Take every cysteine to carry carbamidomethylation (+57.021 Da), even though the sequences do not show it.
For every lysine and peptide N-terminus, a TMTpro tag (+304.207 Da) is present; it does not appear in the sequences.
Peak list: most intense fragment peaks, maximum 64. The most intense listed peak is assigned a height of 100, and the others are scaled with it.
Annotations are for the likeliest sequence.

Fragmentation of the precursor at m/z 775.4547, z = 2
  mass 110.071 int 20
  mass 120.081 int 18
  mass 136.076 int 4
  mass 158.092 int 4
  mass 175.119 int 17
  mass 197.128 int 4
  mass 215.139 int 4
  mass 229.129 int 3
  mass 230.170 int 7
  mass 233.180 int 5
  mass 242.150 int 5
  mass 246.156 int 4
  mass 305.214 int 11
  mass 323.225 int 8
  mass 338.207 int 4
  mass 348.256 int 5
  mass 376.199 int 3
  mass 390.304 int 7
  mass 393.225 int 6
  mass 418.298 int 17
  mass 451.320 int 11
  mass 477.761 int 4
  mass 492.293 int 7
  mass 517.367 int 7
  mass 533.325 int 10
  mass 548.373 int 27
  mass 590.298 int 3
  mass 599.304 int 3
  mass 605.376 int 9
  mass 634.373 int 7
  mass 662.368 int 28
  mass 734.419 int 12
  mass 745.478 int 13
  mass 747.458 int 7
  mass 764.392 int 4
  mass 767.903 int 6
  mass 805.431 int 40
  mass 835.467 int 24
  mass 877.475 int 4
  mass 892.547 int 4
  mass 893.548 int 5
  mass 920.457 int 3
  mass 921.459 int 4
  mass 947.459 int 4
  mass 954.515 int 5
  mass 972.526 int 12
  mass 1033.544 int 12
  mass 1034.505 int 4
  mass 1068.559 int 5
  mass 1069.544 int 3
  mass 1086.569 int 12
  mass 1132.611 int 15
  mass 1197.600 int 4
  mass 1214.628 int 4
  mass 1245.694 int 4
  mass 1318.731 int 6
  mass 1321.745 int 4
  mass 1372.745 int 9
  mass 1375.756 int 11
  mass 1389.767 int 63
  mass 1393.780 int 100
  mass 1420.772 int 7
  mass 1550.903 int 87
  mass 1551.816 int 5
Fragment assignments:
y1 +R 175.119
y2 +A 246.156
y8 805.431
y9 +D 920.457
y10 +L 1033.544
y11 +V 1132.611
b1 +L 418.298
b2 +V 517.367
b4 +LD 745.478
b5 +F 892.547
y1-NH3 158.092
y2-NH3 229.129
a1 390.304
F immonium 120.081
cleaved tag 305.214
b5 isotope 893.548
Peptide matches:
1. LVLDFINAGGAR, near certain
Formula: C64[13C]7H117N17[15N]2O19; Mass error: -0.0 ppm; Matched intensity: 23%; Cleavages seen: 7 of 11; Source protein: Kelch-like protein 42 (Klhl42, D4A9Z3); Organism: Rattus norvegicus; Measured neutral mass: 1548.895 Da

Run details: Source organism: Rattus norvegicus. The sample: material: hippocampus; time: aged (70 weeks old at start); tmt mix: ethanol gavage and water gavage rats; fraction: 21. Digestion: trypsin. Spectra from Q Exactive HF.